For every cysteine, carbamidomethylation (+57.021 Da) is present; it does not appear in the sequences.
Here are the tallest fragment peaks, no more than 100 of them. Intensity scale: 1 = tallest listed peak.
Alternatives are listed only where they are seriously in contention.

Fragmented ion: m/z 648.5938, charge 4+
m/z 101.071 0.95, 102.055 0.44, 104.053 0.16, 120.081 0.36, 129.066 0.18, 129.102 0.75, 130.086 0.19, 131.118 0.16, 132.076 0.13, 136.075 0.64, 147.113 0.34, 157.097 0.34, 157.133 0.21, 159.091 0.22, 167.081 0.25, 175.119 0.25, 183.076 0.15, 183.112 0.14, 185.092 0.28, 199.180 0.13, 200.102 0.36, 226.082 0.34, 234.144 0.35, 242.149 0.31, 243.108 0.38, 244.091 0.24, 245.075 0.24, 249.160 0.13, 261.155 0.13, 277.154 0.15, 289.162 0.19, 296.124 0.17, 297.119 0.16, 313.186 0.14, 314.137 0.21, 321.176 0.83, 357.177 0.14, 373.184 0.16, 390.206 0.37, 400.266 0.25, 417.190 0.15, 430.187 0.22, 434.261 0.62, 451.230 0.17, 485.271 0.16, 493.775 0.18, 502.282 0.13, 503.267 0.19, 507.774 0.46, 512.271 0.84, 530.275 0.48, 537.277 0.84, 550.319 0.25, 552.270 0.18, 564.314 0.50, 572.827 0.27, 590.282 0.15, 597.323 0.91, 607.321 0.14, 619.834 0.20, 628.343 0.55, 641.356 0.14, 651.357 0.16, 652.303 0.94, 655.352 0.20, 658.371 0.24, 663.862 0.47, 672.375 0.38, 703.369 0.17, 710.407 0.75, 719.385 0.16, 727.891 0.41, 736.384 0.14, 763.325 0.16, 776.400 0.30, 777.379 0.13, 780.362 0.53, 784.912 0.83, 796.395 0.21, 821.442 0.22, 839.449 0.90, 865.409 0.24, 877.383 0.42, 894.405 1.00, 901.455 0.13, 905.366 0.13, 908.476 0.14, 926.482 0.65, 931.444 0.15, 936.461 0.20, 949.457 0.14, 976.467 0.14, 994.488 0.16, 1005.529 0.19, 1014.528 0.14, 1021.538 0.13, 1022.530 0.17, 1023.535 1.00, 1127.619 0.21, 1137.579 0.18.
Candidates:
1. MREIKNELLQAQNPSELYLSSK - 0.99
Modified residues: none
Molecular formula: C112H187N31O37S
Monoisotopic mass: 2590.3425 Da
Bonds covered: 18 of 21
Source protein: BAG family molecular chaperone regulator 5 (BAG5, Q9UL15)
Protein's organism: Homo sapiens
Neutral mass: 2590.346 Da
Residues whose order the peaks leave open: M1-E3, N6-E7
Fragment matches: 1023.535 y9 | 101.071 Q immonium | 597.323 y5 | 839.449 y7 | 512.271 y9++ | 784.912 b13++ | 321.176 y3 | 710.407 y6 | 129.102 y1-H2O | 926.482 y8 | 136.075 Y immonium | 434.261 y4 | 628.343 b10++ | 564.314 b9++ | 530.275 b4 | 663.862 b11++ | 507.774 b8++ | 102.055 E immonium | 727.891 b12++ | 243.108 internal-QN | 200.102 internal-QA | 234.144 y2 | 226.082 internal-NE-H2O | 157.097 internal-PS-CO | 147.113 y1 | 242.149 internal-LQ | 776.400 b13-NH3++ | 185.092 internal-PS | 167.081 internal-PS-H2O | 244.091 internal-NE | 658.371 b5 | 821.442 y7-H2O | 1127.619 b9 | 314.137 internal-PSE | 619.834 b10-NH3++ | 655.352 b11-NH3++ | 130.086 y1-NH3 | 503.267 y9-H2O++ | 1005.529 y9-H2O | 1137.579 y10 | 1022.530 y18-H2O++ | 296.124 internal-PSE-H2O | 703.369 internal-PSELYL | 451.230 b7++ | 104.053 M immonium | 485.271 internal-EIKN | 719.385 b12-NH3++ | 590.282 internal-PSELY | 417.190 b3 | 277.154 internal-LY | 908.476 y8-H2O | 313.186 internal-LQA | 357.177 internal-NEL | 502.282 a4 | 901.455 b7 | 249.160 internal-LY-CO

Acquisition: The sample under study is from Homo sapiens. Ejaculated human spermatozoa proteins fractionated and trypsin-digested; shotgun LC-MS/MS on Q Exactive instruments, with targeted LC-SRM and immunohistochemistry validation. Sample details: material: ejaculated spermatozoa. Proteins were cut into peptides with trypsin. Fragmentation method: HCD.